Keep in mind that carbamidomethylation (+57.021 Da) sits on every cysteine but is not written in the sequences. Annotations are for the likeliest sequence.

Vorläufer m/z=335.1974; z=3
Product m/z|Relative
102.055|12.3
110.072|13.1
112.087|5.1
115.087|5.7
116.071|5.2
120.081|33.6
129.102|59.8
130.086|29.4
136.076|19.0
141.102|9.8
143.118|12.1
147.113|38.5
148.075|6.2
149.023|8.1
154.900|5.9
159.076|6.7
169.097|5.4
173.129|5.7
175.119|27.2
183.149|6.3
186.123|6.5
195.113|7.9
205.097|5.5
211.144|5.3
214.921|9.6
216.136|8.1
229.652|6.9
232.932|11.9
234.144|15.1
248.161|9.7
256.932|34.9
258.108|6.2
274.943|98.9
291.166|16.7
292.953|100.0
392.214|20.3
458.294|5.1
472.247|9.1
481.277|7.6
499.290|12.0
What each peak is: 147.113 -> y1 +K, 234.144 -> y2 +S, 291.166 -> y3 +G, 392.214 -> y4 +T, 499.290 -> b4, 129.102 -> y1-H2O, 130.086 -> y1-NH3, 216.136 -> y2-H2O, 481.277 -> b4-H2O, 102.055 -> E immonium
Match: KLQELTGSK
Confidence: high, 99%
Chemical formula: C43H78N12O15
Error: -0.6 ppm
Bonds covered: 5 of 8
Protein match: Uncharacterized protein (D9Q98_006994, A0A9D4YUL0)
Residues: 166-174
Observed mass: 1002.570 Da
Order not fixed by the main ion series: K1-E4

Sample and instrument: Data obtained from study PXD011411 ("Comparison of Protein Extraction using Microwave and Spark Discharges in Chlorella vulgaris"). The biological material was derived from Chlorella vulgaris. Pellets bead-homogenised in TRIS/NaCl/TCEP buffer with CHAPS rinse; acetone precipitation, TCEP reduction, iodoacetamide alkylation, trypsin digestion, C18 stage-tip desalting; nano-LC reversed-phase C18 245 min gradient on Q Exactive, DDA Top10 HCD, label-free. Sample details: material: whole cells; treatment: spark discharge; extract: pellet; time: directly processed. The protein sample was treated with trypsin for digestion. MS/MS on Q Exactive, fragmentation by HCD.